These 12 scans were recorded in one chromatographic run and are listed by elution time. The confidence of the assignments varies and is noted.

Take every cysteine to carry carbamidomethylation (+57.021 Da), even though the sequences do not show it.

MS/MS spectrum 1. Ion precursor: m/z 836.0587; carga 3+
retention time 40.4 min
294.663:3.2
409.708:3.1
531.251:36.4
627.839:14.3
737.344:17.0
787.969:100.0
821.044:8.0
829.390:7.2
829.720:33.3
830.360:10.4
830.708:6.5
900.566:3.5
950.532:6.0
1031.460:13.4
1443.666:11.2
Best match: VTSQGRGESEPVTDNETEEGRAR via the M+2 peak
Probability correct: 0.60
Explained peaks: 531.251 is y9++, 829.720 is precursor-NH3+++, 737.344 is y13++, 1031.460 is b10, 1443.666 is b14, 829.390 is precursor-H2O+++, 294.663 is y5++, 409.708 is y7++

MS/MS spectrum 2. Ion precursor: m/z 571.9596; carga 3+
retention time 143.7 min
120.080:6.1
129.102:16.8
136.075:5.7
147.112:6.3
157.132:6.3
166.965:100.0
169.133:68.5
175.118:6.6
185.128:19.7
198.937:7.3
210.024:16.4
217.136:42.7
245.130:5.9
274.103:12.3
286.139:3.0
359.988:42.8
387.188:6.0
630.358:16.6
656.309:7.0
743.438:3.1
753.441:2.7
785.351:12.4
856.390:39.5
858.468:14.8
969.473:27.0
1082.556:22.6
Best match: LMTDGILLAETQHDR via the M+1 peak
Probability correct: 0.99
Elemental formula: C72H121N21O25S
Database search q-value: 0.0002
Organism: Pseudomonas putida
Residues the ladder does not order: L1-M2, T3-I6, T11-D14
Explained peaks: 217.136 is a2, 856.390 is y7, 969.473 is y8, 1082.556 is y9, 785.351 is y6, 274.103 is internal TDG, 656.309 is y5, 175.118 is y1, 387.188 is internal TDGI, 245.130 is b2, 286.139 is internal DGI

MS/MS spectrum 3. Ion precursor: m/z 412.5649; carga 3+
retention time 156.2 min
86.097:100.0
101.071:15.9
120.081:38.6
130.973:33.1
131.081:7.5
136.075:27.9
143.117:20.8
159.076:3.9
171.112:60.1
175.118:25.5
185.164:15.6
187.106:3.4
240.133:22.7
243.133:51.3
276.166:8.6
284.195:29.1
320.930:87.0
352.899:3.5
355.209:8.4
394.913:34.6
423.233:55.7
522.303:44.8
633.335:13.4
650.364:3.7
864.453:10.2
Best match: GTVIDVQVFTR via the M+1 peak
Probability correct: 0.99
Elemental formula: C55H91N15O17
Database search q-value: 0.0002
Organism: Pseudomonas putida
Residues the ladder does not order: G1-T2, V3-I4, D5-V6
Explained peaks: 86.097 is L/I immonium, 423.233 is y3, 522.303 is y4, 120.081 is F immonium, 175.118 is y1, 240.133 is b3-H2O, 101.071 is Q immonium, 633.335 is y5-NH3, 864.453 is y7, 276.166 is y2, 131.081 is a2, 159.076 is b2, 650.364 is y5

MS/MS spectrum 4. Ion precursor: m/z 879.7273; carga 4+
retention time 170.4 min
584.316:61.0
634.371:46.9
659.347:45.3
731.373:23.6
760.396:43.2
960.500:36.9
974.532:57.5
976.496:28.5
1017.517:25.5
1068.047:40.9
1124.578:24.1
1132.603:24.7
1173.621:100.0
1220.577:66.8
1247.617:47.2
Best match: AMCVLRPLKVVITNYPEGQVEQLELPRHPK via the M+1 peak
Probability correct: 0.60
Explained peaks: 634.371 is y5, 1068.047 is y18++, 960.500 is y16++, 1017.517 is y17++, 1124.578 is y19++, 731.373 is b6

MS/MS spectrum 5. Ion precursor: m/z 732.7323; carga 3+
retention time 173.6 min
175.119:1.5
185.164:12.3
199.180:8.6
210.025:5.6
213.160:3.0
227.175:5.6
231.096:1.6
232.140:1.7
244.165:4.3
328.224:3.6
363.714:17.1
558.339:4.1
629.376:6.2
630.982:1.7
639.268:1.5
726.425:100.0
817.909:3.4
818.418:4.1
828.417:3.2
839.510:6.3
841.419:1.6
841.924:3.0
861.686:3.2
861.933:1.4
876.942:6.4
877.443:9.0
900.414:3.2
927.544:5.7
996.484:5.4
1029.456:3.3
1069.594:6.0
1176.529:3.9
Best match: LITIN(deam)GQADSITELPAGQVVR
Probability correct: 0.85
Elemental formula: C95H162N26O33
Error: -2.1 ppm
Organism: Pseudomonas putida
Residues the ladder does not order: I4-I11, T12-E13, G17-V20
Explained peaks: 726.425 is y7, 363.714 is y7++, 199.180 is a2, 839.510 is y8, 629.376 is y6, 1069.594 is y10, 227.175 is b2, 558.339 is y5, 328.224 is b3, 231.096 is internal TE, 175.119 is y1

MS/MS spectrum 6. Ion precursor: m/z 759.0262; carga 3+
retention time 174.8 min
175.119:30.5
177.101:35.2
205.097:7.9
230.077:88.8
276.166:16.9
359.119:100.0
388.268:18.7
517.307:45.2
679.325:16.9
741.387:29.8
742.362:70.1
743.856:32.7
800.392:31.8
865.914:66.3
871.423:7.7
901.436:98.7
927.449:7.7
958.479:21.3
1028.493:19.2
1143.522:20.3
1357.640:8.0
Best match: NDELAMLETLDTGKSYSETR via the M+2 peak
Probability correct: 0.99
Elemental formula: C94H153N25O38S
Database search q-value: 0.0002
Organism: Pseudomonas putida
Residues the ladder does not order: N1-D2, T9-L10, G13-E18
Explained peaks: 359.119 is b3, 901.436 is y16++, 230.077 is b2, 865.914 is y15++, 743.856 is y13++, 800.392 is y14++, 175.119 is y1, 1143.522 is y10, 1028.493 is y9, 679.325 is y12++, 276.166 is y2, 1357.640 is y12, 927.449 is y8

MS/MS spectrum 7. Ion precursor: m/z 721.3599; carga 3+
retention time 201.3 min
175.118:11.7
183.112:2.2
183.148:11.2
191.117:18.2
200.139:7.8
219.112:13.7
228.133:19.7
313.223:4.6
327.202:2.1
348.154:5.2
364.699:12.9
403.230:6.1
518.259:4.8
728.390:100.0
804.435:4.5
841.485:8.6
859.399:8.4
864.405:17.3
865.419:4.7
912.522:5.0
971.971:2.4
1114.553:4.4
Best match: VGAICGPGFMEQALPIDVER via the M+3 peak
Probability correct: 0.90
Elemental formula: C94H151N25O29S2
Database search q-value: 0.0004
Organism: Pseudomonas putida
Residues the ladder does not order: V1-A3, I4-F9, M10-Q12, P15-I16, V18-E19
Explained peaks: 728.390 is y6, 228.133 is b3, 364.699 is y6++, 175.118 is y1, 841.485 is y7, 859.399 is b9, 200.139 is a3, 403.230 is y3, 912.522 is y8, 518.259 is y4

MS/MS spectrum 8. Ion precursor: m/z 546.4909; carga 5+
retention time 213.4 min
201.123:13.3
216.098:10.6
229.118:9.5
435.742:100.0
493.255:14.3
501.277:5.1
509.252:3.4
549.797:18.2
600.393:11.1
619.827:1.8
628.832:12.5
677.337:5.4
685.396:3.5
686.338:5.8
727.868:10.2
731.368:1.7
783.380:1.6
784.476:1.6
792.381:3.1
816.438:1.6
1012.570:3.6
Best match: TNLDKLVIDLETN(deam)GTLDPEEAIRR via the M+2 peak
Probability correct: 0.90
Elemental formula: C116H196N32O43
Organism: Pseudomonas putida
Residues the ladder does not order: T1-N2, L3-D9, L10-T12, G14-T15, P18-R24
Explained peaks: 435.742 is y7++, 549.797 is y9++, 493.255 is y8++, 201.123 is internal LD-CO, 628.832 is y11++, 216.098 is b2, 727.868 is y13-H2O++, 229.118 is internal LD, 686.338 is y12++, 677.337 is y12-H2O++, 1012.570 is b9, 792.381 is y14-H2O++, 619.827 is y11-H2O++

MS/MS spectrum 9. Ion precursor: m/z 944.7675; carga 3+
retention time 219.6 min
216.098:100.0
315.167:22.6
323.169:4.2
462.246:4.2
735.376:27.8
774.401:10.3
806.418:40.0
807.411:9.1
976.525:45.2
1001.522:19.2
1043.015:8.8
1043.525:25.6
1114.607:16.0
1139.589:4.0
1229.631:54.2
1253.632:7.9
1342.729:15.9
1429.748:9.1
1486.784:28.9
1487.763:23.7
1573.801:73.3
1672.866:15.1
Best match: FTDEAQALEWANDSNYGLASSVWTR via the M+1 peak
Probability correct: 0.75
Alternatives: FTDEAQALEWANDSDYGLASSVWTR (prob. 0.15)
The fragments do not clearly separate these candidates.
Explained peaks under the best match: 976.525 is y9, 806.418 is y7, 735.376 is y6, 1253.632 is y11, 462.246 is y3, 1139.589 is y10

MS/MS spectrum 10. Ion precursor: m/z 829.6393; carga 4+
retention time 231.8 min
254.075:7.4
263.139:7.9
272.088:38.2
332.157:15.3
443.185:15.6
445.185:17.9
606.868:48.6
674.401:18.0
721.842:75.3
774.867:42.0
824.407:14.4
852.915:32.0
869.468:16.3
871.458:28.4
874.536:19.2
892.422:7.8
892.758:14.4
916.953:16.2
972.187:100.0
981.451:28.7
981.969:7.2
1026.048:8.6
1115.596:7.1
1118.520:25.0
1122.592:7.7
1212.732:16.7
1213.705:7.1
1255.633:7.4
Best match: AENQPTPGWVCLEQGVAAVAADSQHAWHER via the M+1 peak
Probability correct: 0.55
Explained peaks: 774.867 is y14++, 852.915 is y16++, 981.451 is b9, 916.953 is y17++, 443.185 is b4, 824.407 is y15++

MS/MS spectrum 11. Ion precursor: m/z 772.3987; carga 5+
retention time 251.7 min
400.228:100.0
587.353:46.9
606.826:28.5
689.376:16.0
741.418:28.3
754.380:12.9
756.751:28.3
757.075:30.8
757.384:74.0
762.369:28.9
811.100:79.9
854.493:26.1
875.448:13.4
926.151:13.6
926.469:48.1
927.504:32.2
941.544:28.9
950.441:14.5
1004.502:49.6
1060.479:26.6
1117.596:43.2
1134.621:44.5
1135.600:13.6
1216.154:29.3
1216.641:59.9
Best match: ALGYSTEEVLN(deam)TFYTTNVFHISGEKLSLELVPQR via the M+1 peak
Probability correct: 0.30
Alternatives: ALGYSTEEVLNTFYTTNVFHISGEKLSLELVPQR via the M+2 peak (prob. 0.20); ALGYSTEEVLNTFYTTN(deam)VFHISGEKLSLELVPQR via the M+1 peak (prob. 0.10)
Either deamidation, or the instrument picked a heavier isotope.
Explained peaks under the best match: 400.228 is y3, 811.100 is y21+++, 1134.621 is y20++, 1216.154 is y21++, 941.544 is y8, 756.751 is y20+++, 741.418 is y6, 854.493 is y7, 689.376 is y18+++, 950.441 is b9

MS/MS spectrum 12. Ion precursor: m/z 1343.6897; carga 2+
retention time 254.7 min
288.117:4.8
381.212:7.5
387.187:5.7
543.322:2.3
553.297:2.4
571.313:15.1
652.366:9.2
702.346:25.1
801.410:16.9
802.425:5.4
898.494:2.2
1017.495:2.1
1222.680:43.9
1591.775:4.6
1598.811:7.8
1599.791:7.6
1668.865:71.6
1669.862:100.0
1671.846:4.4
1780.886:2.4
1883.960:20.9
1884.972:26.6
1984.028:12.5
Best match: TGEVLAMVSQPSFDPNLFVTGISFK via the M+2 peak
Probability correct: 0.90
Elemental formula: C123H190N28O37S
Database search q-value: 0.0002
Organism: Pseudomonas putida
Residues the ladder does not order: T1-E3, L5-A6, S9-Q10, P11-D14, P15-L17, F18-V19, T20-I22, S23-K25
Explained peaks: 1669.862 is y15 M+1, 1668.865 is y15, 1222.680 is y11, 1884.972 is y17 M+1, 702.346 is b7, 1883.960 is y17, 801.410 is b8, 571.313 is b6, 652.366 is y6, 381.212 is y3, 387.187 is b4, 288.117 is b3, 553.297 is b6-H2O, 898.494 is y8

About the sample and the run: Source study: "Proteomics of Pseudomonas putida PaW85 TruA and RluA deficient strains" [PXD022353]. Organism(s): Pseudomonas putida KT2440. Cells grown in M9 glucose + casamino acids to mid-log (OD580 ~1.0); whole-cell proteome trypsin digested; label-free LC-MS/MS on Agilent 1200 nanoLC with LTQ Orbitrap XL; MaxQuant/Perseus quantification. Experimental condition: strain: PaW85 (KT2440 isogenic); material: whole cells; genotype: rluA deletion; medium: M9 glucose + casamino acids; time: mid-log phase. Digestion: trypsin. The instrument in this experiment was LTQ Orbitrap XL.